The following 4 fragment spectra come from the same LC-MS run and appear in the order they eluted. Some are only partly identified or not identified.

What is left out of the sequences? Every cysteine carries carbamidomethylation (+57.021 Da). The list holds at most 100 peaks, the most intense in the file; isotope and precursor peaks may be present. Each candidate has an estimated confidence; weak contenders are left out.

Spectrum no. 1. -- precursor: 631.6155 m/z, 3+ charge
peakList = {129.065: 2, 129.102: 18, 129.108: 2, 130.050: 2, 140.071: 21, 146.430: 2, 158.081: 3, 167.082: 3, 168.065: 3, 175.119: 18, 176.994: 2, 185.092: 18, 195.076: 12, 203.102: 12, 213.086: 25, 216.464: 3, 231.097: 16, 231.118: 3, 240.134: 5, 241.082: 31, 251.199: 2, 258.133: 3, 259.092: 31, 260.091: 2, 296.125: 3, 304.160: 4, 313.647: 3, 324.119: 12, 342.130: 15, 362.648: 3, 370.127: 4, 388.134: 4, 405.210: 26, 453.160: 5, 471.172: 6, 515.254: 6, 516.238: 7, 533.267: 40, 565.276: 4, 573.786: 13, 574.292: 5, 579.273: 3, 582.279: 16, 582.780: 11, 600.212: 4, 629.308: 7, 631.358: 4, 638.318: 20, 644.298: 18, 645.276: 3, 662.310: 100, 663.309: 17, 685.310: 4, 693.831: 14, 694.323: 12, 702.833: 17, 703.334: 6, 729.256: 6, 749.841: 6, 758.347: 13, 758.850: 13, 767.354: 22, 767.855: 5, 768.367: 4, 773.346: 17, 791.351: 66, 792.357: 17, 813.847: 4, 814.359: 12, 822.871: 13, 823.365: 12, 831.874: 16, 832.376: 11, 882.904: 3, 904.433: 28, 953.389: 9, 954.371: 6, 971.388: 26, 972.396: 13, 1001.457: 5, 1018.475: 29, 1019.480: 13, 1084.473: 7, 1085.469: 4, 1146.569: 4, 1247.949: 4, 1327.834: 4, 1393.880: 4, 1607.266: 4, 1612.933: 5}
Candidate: ETEEEEKNLEEQTER, secure
Annotation: 175.119 -> y1; 304.160 -> y2; 405.210 -> y3; 533.267 -> y4; 662.310 -> y5; 791.351 -> y6; 904.433 -> y7; 1018.475 -> y8; 1146.569 -> y9; 573.786 -> y9++; 638.318 -> y10++; 702.833 -> y11++; 767.354 -> y12++; 831.874 -> y13++; 231.097 -> b2; 515.254 -> y4-H2O; 516.238 -> y4-NH3; 258.133 -> y4-H2O++; 644.298 -> y5-H2O; 645.276 -> y5-NH3; 773.346 -> y6-H2O; 1001.457 -> y8-NH3; 565.276 -> y9-NH3++; 629.308 -> y10-H2O++; 693.831 -> y11-H2O++; 694.323 -> y11-NH3++; 758.347 -> y12-H2O++; 822.871 -> y13-H2O++; 213.086 -> b2-H2O; 342.130 -> b3-H2O; 471.172 -> b4-H2O; 600.212 -> b5-H2O; 729.256 -> b6-H2O; 971.388 -> b8-H2O; 1084.473 -> b9-H2O; 203.102 -> a2; 241.082 -> EE-H2O internal; 259.092 -> EE internal; 388.134 -> EEE internal; 574.292 -> y9++ isotope; 663.309 -> y5 isotope; 703.334 -> y11++ isotope; 758.850 -> y12-H2O++ isotope; 767.855 -> y12++ isotope; 792.357 -> y6 isotope; 832.376 -> y13++ isotope; 972.396 -> b8-H2O isotope; 1019.480 -> y8 isotope; 1085.469 -> b9-H2O isotope

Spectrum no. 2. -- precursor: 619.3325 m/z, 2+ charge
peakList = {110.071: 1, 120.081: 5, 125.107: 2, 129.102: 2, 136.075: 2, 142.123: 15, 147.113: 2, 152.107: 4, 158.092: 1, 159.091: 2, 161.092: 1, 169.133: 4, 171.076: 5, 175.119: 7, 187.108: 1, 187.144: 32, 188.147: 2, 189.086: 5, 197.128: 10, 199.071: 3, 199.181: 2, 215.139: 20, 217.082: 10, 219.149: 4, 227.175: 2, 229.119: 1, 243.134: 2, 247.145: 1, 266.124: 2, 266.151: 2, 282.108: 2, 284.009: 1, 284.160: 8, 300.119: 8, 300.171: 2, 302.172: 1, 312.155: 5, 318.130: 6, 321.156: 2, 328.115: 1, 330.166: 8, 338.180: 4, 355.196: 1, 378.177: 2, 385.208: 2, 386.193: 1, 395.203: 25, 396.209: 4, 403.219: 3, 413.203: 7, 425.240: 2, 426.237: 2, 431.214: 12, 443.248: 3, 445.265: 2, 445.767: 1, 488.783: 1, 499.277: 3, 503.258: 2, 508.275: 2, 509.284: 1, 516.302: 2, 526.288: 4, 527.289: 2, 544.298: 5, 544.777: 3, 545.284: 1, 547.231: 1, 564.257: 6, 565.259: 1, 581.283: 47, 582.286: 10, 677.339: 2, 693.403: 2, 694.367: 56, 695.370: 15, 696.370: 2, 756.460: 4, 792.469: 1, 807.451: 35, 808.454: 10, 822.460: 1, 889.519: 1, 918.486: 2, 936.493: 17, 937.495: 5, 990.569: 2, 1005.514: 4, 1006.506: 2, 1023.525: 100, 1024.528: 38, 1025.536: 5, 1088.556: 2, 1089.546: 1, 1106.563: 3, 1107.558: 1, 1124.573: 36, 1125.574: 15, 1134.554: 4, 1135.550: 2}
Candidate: ITSEILWGYR, secure
Annotation: 175.119 -> y1; 338.180 -> y2; 395.203 -> y3; 581.283 -> y4; 694.367 -> y5; 807.451 -> y6; 936.493 -> y7; 1023.525 -> y8; 1124.573 -> y9; 215.139 -> b2; 302.172 -> b3; 431.214 -> b4; 544.298 -> b5; 158.092 -> y1-NH3; 321.156 -> y2-NH3; 378.177 -> y3-NH3; 564.257 -> y4-NH3; 677.339 -> y5-NH3; 918.486 -> y7-H2O; 1005.514 -> y8-H2O; 503.258 -> y8-H2O++; 1106.563 -> y9-H2O; 197.128 -> b2-H2O; 284.160 -> b3-H2O; 413.203 -> b4-H2O; 526.288 -> b5-H2O; 187.144 -> a2; 403.219 -> a4; 516.302 -> a5; 161.092 -> TS-CO internal; 171.076 -> TS-H2O internal; 189.086 -> TS internal; 199.071 -> SE-H2O internal; 199.181 -> IL-CO internal; 217.082 -> SE internal; 227.175 -> IL internal; 243.134 -> EI internal; 300.119 -> TSE-H2O internal; 300.171 -> LW internal; 312.155 -> SEI-H2O internal; 318.130 -> TSE internal; 330.166 -> SEI internal; 443.248 -> SEIL internal; 136.075 -> Imm-Y; 159.091 -> Imm-W; 188.147 -> a2 isotope; 396.209 -> y3 isotope; 527.289 -> b5-H2O isotope; 565.259 -> y4-NH3 isotope; 582.286 -> y4 isotope; 695.370 -> y5 isotope; 696.370 -> y5 2nd isotope; 808.454 -> y6 isotope; 937.495 -> y7 isotope; 1024.528 -> y8 isotope; 1025.536 -> y8 2nd isotope; 1107.558 -> y9-H2O isotope; 1125.574 -> y9 isotope

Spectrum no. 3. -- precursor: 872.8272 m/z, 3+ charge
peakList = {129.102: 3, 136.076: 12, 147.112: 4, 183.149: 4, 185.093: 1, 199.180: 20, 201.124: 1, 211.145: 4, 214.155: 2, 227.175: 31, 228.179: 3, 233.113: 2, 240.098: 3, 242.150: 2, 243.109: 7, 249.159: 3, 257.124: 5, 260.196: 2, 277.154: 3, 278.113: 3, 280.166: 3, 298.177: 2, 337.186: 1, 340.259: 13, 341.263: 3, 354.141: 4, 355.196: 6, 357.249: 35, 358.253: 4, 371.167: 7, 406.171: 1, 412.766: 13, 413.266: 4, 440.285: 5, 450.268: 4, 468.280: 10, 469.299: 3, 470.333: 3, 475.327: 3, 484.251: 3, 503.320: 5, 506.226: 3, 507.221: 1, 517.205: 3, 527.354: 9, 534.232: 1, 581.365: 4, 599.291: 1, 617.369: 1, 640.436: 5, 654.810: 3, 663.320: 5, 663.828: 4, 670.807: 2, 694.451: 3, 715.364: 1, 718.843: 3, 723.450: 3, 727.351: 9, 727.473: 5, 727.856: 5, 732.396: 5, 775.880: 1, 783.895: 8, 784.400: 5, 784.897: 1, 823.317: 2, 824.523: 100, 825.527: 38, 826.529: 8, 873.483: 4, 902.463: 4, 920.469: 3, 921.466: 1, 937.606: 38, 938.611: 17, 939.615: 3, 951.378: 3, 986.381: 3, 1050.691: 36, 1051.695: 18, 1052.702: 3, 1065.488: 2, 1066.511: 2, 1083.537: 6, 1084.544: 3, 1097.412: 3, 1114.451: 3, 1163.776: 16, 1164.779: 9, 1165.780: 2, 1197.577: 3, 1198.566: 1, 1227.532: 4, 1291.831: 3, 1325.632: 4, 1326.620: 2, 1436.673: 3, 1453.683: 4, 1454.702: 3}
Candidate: LLLYNDSTYNQQLIIPSIGLPLK, secure
Annotation: 147.112 -> y1; 260.196 -> y2; 357.249 -> y3; 470.333 -> y4; 527.354 -> y5; 640.436 -> y6; 727.473 -> y7; 824.523 -> y8; 412.766 -> y8++; 937.606 -> y9; 1050.691 -> y10; 1163.776 -> y11; 1291.831 -> y12; 227.175 -> b2; 340.259 -> b3; 503.320 -> b4; 617.369 -> b5; 732.396 -> b6; 920.469 -> b8; 1083.537 -> b9; 1197.577 -> b10; 1325.632 -> b11; 1453.683 -> b12; 129.102 -> y1-H2O; 715.364 -> b6-NH3; 902.463 -> b8-H2O; 1066.511 -> b9-NH3; 1436.673 -> b12-NH3; 199.180 -> a2; 475.327 -> a4; 183.149 -> IP-CO internal; 185.093 -> PS internal; 201.124 -> SI internal; 211.145 -> IP internal; 214.155 -> QL-CO internal; 242.150 -> QL internal; 243.109 -> NQ internal; 249.159 -> LY-CO internal; 257.124 -> QQ internal; 277.154 -> LY internal; 278.113 -> YN internal; 280.166 -> IPS-H2O internal; 298.177 -> IPS internal; 355.196 -> PSIG internal; 371.167 -> NQQ internal; 406.171 -> YNQ internal; 468.280 -> PSIGL internal; 484.251 -> NQQL internal; 506.226 -> LYND internal; 507.221 -> TYNQ internal; 534.232 -> YNQQ internal; 136.076 -> Imm-Y; 228.179 -> b2 isotope; 341.263 -> b3 isotope; 358.253 -> y3 isotope; 413.266 -> y8++ isotope; 825.527 -> y8 isotope; 826.529 -> y8 2nd isotope; 921.466 -> b8 isotope; 938.611 -> y9 isotope; 939.615 -> y9 2nd isotope; 1051.695 -> y10 isotope; 1052.702 -> y10 2nd isotope; 1084.544 -> b9 isotope; 1164.779 -> y11 isotope; 1165.780 -> y11 2nd isotope

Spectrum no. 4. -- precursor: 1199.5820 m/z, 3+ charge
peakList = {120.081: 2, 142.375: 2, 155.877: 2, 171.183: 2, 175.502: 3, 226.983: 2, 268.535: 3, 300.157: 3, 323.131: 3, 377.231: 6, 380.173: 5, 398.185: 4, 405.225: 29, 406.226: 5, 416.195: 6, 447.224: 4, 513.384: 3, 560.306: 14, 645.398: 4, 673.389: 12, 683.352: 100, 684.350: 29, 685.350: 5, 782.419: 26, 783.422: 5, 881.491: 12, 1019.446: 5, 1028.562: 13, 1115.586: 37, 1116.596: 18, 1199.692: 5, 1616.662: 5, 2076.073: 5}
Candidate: LGIEFISEDTMLNGPSGSTDFGNVSFVVPGIHPY, uncertain
Annotation: 416.195 -> y3; 683.352 -> y6; 782.419 -> y7; 881.491 -> y8; 1028.562 -> y9; 1115.586 -> y10; 560.306 -> b5; 673.389 -> b6; 398.185 -> y3-H2O; 645.398 -> a6; 300.157 -> GIE internal; 405.225 -> PGIH internal; 447.224 -> GIEF internal; 120.081 -> Imm-F; 406.226 -> PGIH internal isotope; 684.350 -> y6 isotope; 685.350 -> y6 2nd isotope; 783.422 -> y7 isotope; 1116.596 -> y10 isotope

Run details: Sample: Homo sapiens. Fragmentation technique: HCD.